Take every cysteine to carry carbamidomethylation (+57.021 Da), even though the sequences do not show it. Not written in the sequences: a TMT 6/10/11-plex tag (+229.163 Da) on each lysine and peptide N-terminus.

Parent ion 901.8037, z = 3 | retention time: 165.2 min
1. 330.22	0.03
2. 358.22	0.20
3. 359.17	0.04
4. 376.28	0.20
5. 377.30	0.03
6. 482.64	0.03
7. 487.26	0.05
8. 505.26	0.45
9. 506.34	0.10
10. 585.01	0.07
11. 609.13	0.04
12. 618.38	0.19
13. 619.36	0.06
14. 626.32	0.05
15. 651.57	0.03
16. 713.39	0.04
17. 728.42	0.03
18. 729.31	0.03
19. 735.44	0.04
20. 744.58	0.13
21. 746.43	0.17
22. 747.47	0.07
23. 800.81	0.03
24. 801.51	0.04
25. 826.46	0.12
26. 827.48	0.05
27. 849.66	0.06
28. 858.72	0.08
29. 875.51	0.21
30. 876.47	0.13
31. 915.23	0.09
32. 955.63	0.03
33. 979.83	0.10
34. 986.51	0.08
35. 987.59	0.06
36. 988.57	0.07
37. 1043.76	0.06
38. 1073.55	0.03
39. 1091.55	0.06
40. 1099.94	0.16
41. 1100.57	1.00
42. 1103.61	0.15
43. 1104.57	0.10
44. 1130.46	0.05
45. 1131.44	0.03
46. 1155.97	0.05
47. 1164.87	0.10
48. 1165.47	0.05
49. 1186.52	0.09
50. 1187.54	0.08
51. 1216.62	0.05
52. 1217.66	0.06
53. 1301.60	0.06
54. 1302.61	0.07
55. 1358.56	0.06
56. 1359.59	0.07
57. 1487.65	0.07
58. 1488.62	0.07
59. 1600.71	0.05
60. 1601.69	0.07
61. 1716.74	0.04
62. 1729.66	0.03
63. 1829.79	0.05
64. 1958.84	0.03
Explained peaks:
330.22  a2+
358.22  b2+
359.17  b2+ isotope
376.28  y1+
377.30  y1+ isotope
487.26  y2-H2O+
505.26  y2+
506.34  y2+ isotope
618.38  y3+
619.36  y3+ isotope
626.32  b5+
713.39  b6+
728.42  y4-H2O+
735.44  b13-H2O++
744.58  b13++
746.43  y4+
747.47  y4+ isotope
800.81  b14++
826.46  b7+
827.48  b7+ isotope
875.51  y5+
876.47  y5+ isotope
915.23  b16++
979.83  b17++
986.51  b8+
987.59  b8+ isotope
988.57  y6+
1073.55  b9+
1099.94  b19++
1103.61  y7+
1104.57  y7+ isotope
1164.87  b20++ or y19-H2O++
1186.52  b10+
1187.54  b10+ isotope
1216.62  y8+
1301.60  b11+
1358.56  b12+
1487.65  b13+
1488.62  b13+ isotope
1600.71  b14+
Best match: GAPGNSLCSLDGELDIEQIEK - very strong, 99%
PTMs: only the fixed ones; Chemical formula: C109[13C]8H193N27[15N]2O41S; Precursor mass error: +2.0 ppm; Matched intensity: 65%; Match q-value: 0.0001; From protein: Protein FAM53B (FAM53B, Q14153); Protein positions: 401-421; Species: Homo sapiens; Neutral mass: 2702.389 Da; Residues the ladder does not order: G1-A2, P3-N5

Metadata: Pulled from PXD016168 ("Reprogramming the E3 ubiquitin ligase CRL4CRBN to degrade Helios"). Source species: Homo sapiens. Sample conditions: run type: fraction series; strain: Jurkat; material: cells; health: T-cell acute lymphoblastic leukemia cell line; time: 4 hours; tmt channels: vehicle (DMSO) x3, ALV1 1 µM, ALV2 1 µM; fraction: 3. The peptides result from digestion with trypsin. MS2 spectra: CID, acquired on Orbitrap Fusion Lumos. The fragment scans are low resolution (about ±0.5 m/z).